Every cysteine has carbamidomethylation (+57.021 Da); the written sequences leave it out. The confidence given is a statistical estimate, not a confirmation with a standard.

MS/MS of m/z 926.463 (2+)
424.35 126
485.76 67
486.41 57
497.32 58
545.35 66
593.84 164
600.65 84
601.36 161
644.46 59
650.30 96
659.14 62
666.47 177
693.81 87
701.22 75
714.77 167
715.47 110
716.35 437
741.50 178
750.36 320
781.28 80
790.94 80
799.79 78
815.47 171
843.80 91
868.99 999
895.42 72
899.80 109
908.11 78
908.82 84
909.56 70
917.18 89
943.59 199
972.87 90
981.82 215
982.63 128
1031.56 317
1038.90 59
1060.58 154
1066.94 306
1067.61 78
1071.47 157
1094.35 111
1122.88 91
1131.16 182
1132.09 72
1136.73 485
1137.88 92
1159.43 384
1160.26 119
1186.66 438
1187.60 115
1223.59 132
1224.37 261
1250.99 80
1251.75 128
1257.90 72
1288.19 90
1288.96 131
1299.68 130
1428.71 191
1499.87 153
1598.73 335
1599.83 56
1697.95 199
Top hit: DGR[+10.0083]FDDVQQDIEAVVK[+8.0142]
P(correct): 99%
Chemical formula: C66[13C]12H124N16[15N]6O29 | Monoisotopic mass: 1850.9129 Da | Share of listed intensity explained: 52% | Bond coverage: 13 of 15 | Residues the ladder does not order: G2-F4
Fragment annotation:
| m/z | ion |
|---|---|
| 868.99 | y15 2+ |
| 1136.73 | y10 |
| 1186.66 | b10 |
| 716.35 | b6 |
| 1598.73 | b14 |
| 750.36 | b13 2+ |
| 943.59 | b8 |
| 1697.95 | b15 |
| 1428.71 | b12 |
| 666.47 | y6 |
| 815.47 | b7 |
| 593.84 | b10 2+ |
| 601.36 | b5 |
| 1071.47 | b9 |
| 1499.87 | b13 |
| 1299.68 | b11 |
| 1251.75 | y11 |
| 424.35 | y4 |
| 1187.60 | b10 13C |
| 1137.88 | y10 13C |
| 909.56 | y8 |
| 486.41 | b4 |
| 1599.83 | b14 13C |

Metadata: Sample source (organism): Staphylococcus aureus subsp. aureus str. Newman. Sample conditions: strain: Newman; material: cells; medium: chemically defined medium without methionine; treatment: methionine addition after methionine deprivation; dose: 10 mM methionine. The protein sample was treated with trypsin for digestion. Fragment tolerance: 0.5 m/z.